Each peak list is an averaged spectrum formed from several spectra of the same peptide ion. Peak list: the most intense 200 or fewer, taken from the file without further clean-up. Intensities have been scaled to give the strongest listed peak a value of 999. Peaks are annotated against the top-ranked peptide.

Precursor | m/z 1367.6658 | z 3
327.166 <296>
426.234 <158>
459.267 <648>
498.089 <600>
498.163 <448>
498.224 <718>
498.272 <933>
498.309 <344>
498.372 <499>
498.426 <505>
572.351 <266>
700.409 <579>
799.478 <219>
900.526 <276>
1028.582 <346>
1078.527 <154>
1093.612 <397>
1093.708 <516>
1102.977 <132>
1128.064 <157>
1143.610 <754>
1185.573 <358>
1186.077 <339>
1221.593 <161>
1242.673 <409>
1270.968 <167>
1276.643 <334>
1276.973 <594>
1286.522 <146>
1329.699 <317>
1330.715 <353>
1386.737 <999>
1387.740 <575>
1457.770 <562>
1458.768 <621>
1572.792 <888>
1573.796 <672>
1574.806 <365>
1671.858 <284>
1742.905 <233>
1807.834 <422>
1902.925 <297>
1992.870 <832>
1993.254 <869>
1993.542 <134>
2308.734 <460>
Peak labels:
ion	m/z
y4	459.267
y5	572.351
y6	700.409
y7	799.478
y8	900.526
y9	1028.582
y10	1143.610
y11	1242.673
y12	1329.699
y13	1386.737
y14	1457.770
y15	1572.792
y16	1671.858
y17	1742.905
y18	1902.925
b5-H2O	498.224
y12 isotope	1330.715
y13 isotope	1387.740
y14 isotope	1458.768
y15 isotope	1573.796
y15 2nd isotope	1574.806
First choice: DTTPTTVN[+0.9840]GGTVHFKGEVVN[+0.9840]AAC[+57.0215]AVDAGSVDQTVQLGQVR - strong
Modifications: deamidation on N8, deamidation on N20 and carbamidomethylation on C23
Elemental formula: C172H278N50O64S
Share of listed intensity explained: 51%
Bonds covered: 15 of 39
Stretches of unproven order: D1-A22, G37-R40

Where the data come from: In terms of species, the sample is from Escherichia coli. How were the ions fragmented? By HCD.